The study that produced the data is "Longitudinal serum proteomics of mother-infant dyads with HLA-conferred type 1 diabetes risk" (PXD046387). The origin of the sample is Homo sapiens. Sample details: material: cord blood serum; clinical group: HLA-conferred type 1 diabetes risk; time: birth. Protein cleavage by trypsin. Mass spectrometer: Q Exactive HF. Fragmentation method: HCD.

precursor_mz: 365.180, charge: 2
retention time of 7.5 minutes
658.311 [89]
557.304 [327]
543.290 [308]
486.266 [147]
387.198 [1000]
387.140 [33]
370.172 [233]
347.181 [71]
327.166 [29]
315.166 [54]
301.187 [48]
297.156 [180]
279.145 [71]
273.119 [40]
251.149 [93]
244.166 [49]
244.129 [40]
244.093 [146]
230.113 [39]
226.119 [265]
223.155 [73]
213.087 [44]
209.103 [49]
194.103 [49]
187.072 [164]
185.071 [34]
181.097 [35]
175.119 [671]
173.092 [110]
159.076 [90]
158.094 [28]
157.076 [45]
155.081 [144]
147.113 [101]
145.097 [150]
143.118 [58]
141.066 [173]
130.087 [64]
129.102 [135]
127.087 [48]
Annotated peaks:
y3	387.198
y1	175.119
y5	543.290
y3-NH3	370.172
b2	187.072
y4	486.266
b3	244.093
a2	159.076
y6	658.311
int(PD)	213.087
y2-NH3	273.119
y1-NH3	158.094
Possible identities:
1. AS[+27.9949]GVPDR [0.70]
2. [+27.9949]-ASGVPDR [0.20]
The doubt is over which residue is modified.
Observed mass: 728.345 Da